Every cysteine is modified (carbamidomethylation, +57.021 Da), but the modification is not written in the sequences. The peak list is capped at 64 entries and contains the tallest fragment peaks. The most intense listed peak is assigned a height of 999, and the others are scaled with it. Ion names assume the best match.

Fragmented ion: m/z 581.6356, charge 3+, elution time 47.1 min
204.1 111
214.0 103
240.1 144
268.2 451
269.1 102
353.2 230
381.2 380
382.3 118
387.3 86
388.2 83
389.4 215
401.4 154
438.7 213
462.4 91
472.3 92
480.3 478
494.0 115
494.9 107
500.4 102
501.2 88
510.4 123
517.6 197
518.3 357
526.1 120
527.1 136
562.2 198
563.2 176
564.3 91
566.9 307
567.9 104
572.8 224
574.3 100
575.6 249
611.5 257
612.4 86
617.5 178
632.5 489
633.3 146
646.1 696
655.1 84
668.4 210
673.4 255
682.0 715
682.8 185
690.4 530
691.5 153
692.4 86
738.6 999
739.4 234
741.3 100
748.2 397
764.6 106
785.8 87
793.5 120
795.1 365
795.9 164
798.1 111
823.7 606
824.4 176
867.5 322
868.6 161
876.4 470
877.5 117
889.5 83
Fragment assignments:
y2	204.1
y4	389.4
y5	518.3
y6	633.3
y7	690.4
y8	876.4
y8++	438.7
y11++	566.9
y12++	632.5
y13++	682.0
y14++	738.6
y15++	795.1
y16++	823.7
b3	268.2
b4	381.2
b5	480.3
b6	611.5
b7	668.4
b9	867.5
a3	240.1
b4 M+1	382.3
b6 M+1	612.4
y7 M+1	691.5
b9 M+1	868.6
y8 M+1	877.5
Putative peptide: PGIIVMGAQWGDEGKGK (confidence 99%)
Formula: C77H123N21O23S
Explained intensity: 58%
From protein: Adenylosuccinate synthetase (purA, U1FC49)
Location: 2-18
Species: Cutibacterium granulosum
Precursor neutral mass: 1741.885 Da
Residues whose order the peaks leave open: A8-Q9, G14-K15, G16-K17

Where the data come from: Sample origin: Cutibacterium granulosum DSM 20700. Enzyme: trypsin. Data were collected with CID fragmentation on Orbitrap Fusion Lumos. Fragment tolerance: 0.5 m/z.